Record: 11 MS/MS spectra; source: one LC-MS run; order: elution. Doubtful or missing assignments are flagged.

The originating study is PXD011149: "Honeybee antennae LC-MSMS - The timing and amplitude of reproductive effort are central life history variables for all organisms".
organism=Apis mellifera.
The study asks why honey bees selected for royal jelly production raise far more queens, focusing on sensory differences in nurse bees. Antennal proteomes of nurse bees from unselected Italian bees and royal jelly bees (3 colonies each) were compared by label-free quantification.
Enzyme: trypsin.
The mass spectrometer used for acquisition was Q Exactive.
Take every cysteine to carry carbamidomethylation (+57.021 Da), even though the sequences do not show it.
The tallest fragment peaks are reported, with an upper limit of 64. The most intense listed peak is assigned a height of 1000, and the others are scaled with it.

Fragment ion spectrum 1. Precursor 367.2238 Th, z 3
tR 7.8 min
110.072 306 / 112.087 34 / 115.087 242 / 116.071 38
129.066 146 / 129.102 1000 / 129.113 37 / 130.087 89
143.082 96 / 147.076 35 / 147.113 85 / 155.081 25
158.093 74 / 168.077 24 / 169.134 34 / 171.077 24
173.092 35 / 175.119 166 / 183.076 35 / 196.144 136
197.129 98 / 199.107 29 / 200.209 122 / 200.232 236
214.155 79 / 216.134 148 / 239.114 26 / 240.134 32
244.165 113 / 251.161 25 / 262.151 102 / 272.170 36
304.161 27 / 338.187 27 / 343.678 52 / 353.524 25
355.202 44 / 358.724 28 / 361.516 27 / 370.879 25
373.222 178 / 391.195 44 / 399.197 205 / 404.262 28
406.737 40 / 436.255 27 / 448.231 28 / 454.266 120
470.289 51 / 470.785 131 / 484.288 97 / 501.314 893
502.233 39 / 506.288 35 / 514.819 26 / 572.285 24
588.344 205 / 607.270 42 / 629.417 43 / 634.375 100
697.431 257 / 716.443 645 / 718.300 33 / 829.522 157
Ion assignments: 112.087 = immonium R-NH3 | 115.087 = a2 | 129.102 = y1-H2O | 129.113 = immonium R | 130.087 = y1-NH3 | 143.082 = b2 | 147.113 = y1 | 251.161 = y4 2+ | 358.724 = y6 2+ | 404.262 = y3 | 470.289 = y8-H2O 2+ | 470.785 = y8-NH3 2+ | 484.288 = y4-NH3 | 501.314 = y4 | 514.819 = y9 2+ | 629.417 = y5 | 716.443 = y6 | 829.522 = y7
Possible peptides: {"AAQISKPTRK": "99%"}
Molecular formula: C47H86N16O14; Observed mass: 1098.650 Da

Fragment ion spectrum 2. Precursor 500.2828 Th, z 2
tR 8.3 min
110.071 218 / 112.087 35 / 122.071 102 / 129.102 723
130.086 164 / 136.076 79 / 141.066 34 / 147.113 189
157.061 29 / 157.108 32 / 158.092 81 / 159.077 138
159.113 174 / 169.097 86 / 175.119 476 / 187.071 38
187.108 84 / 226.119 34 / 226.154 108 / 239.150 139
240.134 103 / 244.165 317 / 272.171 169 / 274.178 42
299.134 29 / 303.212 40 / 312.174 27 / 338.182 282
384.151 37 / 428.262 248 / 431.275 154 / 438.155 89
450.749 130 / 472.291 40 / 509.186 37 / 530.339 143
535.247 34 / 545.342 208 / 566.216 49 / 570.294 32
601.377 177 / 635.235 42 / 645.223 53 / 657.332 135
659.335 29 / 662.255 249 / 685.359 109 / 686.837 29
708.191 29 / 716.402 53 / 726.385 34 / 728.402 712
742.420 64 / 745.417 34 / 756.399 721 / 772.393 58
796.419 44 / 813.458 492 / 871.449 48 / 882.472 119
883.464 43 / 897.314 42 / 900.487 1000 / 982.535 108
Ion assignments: 112.087 = immonium R-NH3 | 129.102 = y1-H2O | 130.086 = y1-NH3 | 147.113 = y1 | 159.113 = a2 | 169.097 = b2-H2O | 187.108 = b2 | 226.154 = y2-H2O | 240.134 = b3-H2O | 244.165 = y2 | 450.749 = y9 2+ | 685.359 = b7 | 728.402 = a8 | 742.420 = y7 | 756.399 = b8 | 813.458 = y8 | 882.472 = y9-H2O | 883.464 = y9-NH3 | 900.487 = y9
Possible peptides: {"VSASRPSAPK": "99%"}
Molecular formula: C42H74N14O14; Observed mass: 998.551 Da

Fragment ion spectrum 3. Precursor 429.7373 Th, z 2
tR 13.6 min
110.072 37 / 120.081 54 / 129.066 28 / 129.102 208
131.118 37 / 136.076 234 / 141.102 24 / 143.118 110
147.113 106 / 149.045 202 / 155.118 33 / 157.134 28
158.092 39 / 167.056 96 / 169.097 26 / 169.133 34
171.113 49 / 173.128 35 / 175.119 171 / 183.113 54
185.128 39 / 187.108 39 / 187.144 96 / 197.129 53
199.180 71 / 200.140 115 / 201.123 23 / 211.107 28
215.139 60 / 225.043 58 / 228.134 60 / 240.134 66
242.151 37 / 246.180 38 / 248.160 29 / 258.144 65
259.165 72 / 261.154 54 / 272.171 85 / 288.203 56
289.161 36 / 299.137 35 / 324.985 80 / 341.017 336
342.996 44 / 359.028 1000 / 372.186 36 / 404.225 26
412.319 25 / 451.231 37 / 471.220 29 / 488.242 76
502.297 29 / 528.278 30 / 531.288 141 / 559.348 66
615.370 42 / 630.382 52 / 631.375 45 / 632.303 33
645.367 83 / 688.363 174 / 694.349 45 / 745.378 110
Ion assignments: 143.118 = a2 | 158.092 = y1-NH3 | 171.113 = b2 | 175.119 = y1 | 242.151 = b3 | 288.203 = y2 | 688.363 = y6 | 745.378 = y7
Possible peptides: {"IGAEEALR": "85%"}
Molecular formula: C36H63N11O13; Observed mass: 857.460 Da

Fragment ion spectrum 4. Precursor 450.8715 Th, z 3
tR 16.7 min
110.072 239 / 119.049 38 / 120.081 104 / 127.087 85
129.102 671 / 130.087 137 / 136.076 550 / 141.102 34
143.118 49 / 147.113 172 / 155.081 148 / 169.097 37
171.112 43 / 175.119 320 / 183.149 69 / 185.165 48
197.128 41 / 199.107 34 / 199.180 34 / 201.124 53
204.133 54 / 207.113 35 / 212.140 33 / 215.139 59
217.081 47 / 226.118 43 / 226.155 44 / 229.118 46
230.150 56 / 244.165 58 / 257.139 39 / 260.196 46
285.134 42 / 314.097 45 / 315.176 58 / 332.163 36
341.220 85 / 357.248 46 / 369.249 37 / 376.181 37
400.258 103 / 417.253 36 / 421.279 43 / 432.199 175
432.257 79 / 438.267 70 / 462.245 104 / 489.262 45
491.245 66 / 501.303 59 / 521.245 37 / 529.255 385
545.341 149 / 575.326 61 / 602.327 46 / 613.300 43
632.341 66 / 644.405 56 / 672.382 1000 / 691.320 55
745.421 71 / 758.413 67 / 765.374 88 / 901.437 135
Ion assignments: 136.076 = immonium Y | 175.119 = y1 | 201.124 = a2 | 229.118 = b2 | 432.199 = y3 | 529.255 = y4
Possible peptides: {"VEDSEVYPPCR": "90%"}
Molecular formula: C57H87N15O21S; Observed mass: 1349.593 Da

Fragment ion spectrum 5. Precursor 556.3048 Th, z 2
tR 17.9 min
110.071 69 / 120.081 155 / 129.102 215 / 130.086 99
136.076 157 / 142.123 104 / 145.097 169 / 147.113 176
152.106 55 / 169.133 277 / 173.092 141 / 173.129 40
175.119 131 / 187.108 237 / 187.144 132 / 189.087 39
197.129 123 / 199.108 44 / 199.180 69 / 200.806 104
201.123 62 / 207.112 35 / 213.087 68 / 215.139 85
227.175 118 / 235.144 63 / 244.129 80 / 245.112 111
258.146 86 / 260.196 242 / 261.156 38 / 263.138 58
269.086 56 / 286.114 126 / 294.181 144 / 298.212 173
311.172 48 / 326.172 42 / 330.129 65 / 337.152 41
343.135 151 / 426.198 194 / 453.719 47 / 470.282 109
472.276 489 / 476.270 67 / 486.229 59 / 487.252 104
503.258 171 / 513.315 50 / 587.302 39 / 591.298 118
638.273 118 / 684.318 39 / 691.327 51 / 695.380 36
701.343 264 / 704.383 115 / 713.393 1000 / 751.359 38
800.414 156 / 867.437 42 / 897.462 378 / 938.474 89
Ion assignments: 129.102 = y1-H2O | 130.086 = y1-NH3 | 147.113 = y1 | 187.144 = a2 | 197.129 = b2-H2O | 215.139 = b2 | 260.196 = y2 | 294.181 = b3-H2O | 311.172 = internal PVN | 326.172 = internal PDL | 426.198 = internal PVND | 472.276 = y4 | 587.302 = y5 | 638.273 = internal PVNDPD | 684.318 = y6-NH3 | 701.343 = y6 | 800.414 = y7 | 897.462 = y8
Possible peptides: {"LTPVNDPDLK": "99%"}
Molecular formula: C49H82N12O17; Observed mass: 1110.595 Da

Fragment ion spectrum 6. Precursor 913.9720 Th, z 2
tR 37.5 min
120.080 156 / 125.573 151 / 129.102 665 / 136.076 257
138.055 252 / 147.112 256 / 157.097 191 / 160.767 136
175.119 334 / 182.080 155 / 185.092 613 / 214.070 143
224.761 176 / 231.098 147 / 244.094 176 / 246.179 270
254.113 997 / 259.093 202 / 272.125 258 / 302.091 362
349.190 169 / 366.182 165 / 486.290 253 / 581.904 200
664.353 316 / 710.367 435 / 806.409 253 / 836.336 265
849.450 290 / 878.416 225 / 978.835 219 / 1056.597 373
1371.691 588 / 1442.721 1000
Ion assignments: 129.102 = y1-H2O | 147.112 = y1 | 157.097 = a2 | 185.092 = b2 | 231.098 = internal EE-CO | 246.179 = y2 | 254.113 = b3-H2O | 259.093 = internal EE | 272.125 = b3 | 1056.597 = y9 | 1371.691 = y12 | 1442.721 = y13
Possible peptides: {"SPSIAGEEPELKDVEVK": "90%"}
Molecular formula: C79H131N19O30; Observed mass: 1825.929 Da

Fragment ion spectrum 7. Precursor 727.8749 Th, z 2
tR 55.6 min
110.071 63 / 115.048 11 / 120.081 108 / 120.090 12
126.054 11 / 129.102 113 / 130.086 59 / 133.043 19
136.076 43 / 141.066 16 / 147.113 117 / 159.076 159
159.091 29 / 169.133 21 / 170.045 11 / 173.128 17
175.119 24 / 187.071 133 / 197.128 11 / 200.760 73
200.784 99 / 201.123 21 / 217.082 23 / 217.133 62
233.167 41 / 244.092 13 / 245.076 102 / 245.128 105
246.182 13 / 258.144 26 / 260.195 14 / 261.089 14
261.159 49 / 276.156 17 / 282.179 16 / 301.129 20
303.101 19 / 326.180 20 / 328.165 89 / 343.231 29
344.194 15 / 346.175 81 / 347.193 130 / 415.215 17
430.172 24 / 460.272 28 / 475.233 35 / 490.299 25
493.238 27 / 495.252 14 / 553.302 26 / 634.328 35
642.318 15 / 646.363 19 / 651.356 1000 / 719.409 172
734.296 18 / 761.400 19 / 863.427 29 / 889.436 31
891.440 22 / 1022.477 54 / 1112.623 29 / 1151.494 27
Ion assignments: 120.081 = immonium F | 175.119 = y1 | 217.133 = a2 | 245.128 = b2 | 326.180 = y6 2+ | 328.165 = internal PFT-H2O | 346.175 = internal PFT | 475.233 = b4-H2O | 493.238 = b4 | 634.328 = y6-NH3 | 651.356 = y6 | 863.427 = y8
Possible peptides: {"FPFTVPDPPGQPR": "75%", "FPTFVPDPPGQPR": "10%"}
The peaks leave doubt about the order of one residue pair.
Observed mass: 1453.735 Da

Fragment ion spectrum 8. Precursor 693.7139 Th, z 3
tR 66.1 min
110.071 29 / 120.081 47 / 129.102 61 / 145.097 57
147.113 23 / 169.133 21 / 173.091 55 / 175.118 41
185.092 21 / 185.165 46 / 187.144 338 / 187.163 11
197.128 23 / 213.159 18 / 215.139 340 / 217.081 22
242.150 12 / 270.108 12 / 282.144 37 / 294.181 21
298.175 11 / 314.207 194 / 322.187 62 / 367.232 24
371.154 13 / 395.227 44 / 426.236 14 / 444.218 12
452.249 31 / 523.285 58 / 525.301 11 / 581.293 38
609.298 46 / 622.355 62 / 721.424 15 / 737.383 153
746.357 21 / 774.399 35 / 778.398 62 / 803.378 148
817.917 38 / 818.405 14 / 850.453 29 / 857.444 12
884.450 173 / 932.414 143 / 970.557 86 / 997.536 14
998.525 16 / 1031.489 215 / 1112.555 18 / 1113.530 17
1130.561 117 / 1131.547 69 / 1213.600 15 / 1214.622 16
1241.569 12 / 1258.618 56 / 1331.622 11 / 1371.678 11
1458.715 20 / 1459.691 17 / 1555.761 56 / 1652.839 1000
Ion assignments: 110.071 = immonium H | 120.081 = immonium F | 175.118 = y1 | 185.092 = internal PS | 185.165 = internal IV-CO | 187.144 = a2 | 197.128 = b2-H2O | 213.159 = internal IV | 215.139 = b2 | 242.150 = internal LQ | 282.144 = internal PPS | 298.175 = internal PSL | 314.207 = b3 | 322.187 = y2 | 395.227 = internal IPPS | 426.236 = internal PSLQ | 523.285 = internal PPSLQ | 525.301 = internal PSLQV | 609.298 = y5 | 622.355 = internal PPSLQV | 746.357 = y6 | 778.398 = y14 2+ | 803.378 = y7 | 817.917 = y15-H2O 2+ | 818.405 = y15-NH3 2+ | 932.414 = y8 | 1031.489 = y9 | 1112.555 = y10-H2O | 1113.530 = y10-NH3 | 1130.561 = y10 | 1258.618 = y11 | 1652.839 = y15
Possible peptides: {"TIVIPPSLQVVEGHSAEFR": "99%"}
Molecular formula: C94H151N25O28; Observed mass: 2078.120 Da

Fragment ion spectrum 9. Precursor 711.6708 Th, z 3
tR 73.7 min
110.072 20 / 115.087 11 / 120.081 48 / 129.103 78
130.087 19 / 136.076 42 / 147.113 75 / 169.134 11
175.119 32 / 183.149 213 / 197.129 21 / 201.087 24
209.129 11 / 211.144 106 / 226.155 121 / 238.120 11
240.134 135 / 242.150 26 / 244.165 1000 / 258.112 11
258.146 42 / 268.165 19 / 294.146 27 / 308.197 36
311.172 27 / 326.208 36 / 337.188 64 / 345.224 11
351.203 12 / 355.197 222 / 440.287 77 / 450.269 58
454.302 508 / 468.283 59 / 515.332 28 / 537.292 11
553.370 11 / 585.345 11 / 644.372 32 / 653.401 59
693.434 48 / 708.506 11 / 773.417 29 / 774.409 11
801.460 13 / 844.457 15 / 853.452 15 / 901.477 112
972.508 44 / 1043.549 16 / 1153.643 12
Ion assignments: 175.119 = y1 | 242.150 = b2 | 345.224 = y3 | 515.332 = y5 | 644.372 = y6 | 773.417 = y7 | 844.457 = y8 | 901.477 = y9 | 972.508 = y10 | 1043.549 = y11
Possible peptides: {"LQMAEEMQEAAGAEEAVVAR": "90%"}
Molecular formula: C87H145N25O33S2; Observed mass: 2131.991 Da

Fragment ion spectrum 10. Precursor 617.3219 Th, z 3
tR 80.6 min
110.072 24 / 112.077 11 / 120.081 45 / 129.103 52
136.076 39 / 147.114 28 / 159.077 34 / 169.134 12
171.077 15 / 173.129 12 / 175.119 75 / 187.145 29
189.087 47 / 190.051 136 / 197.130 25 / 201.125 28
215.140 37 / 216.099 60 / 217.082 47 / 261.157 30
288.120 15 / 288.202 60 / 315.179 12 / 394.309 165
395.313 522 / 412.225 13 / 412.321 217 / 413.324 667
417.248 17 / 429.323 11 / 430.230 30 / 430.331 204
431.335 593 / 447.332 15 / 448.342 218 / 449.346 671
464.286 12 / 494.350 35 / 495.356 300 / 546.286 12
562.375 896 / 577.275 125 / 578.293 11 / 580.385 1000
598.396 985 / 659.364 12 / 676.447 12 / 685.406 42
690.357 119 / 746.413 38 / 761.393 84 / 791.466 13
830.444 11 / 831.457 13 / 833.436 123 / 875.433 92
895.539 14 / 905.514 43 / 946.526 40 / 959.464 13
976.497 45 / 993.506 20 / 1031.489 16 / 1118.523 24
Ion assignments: 175.119 = y1 | 187.145 = a2 | 197.130 = b2-H2O | 215.140 = b2 | 288.202 = y2 | 412.225 = b4-H2O | 417.248 = y3 | 430.230 = b4 | 577.275 = y4 | 690.357 = y5 | 761.393 = y6 | 875.433 = y7 | 959.464 = y8-NH3 | 976.497 = y8
Possible peptides: {"LTSQIVTMTNALCELR": "90%"}
Molecular formula: C77H136N22O26S2; Observed mass: 1848.944 Da

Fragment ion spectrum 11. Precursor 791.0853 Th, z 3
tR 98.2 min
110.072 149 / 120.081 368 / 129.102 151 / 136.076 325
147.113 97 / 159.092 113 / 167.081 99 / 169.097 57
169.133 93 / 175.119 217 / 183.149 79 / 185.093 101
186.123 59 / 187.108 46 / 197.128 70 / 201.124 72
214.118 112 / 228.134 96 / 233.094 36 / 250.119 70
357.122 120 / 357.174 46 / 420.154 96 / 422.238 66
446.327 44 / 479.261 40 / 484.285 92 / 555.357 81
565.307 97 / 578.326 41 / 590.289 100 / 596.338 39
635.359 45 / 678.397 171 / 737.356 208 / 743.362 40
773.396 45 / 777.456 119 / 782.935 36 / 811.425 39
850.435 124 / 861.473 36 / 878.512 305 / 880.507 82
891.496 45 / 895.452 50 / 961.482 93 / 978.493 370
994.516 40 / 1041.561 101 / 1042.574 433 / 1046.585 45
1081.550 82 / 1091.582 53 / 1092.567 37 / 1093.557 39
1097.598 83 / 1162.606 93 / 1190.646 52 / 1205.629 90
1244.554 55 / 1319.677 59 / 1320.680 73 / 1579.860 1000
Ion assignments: 120.081 = immonium F | 175.119 = y1 | 201.124 = b2 | 214.118 = internal AAA | 590.289 = y5 | 737.356 = y6 | 850.435 = y7 | 961.482 = y8-NH3 | 978.493 = y8 | 1081.550 = b11 | 1091.582 = y9 | 1162.606 = y10
Possible peptides: {"VTNLTPNQAAAQAIQLFSQEAR": "90%"}
Molecular formula: C102H167N31O34; Observed mass: 2370.234 Da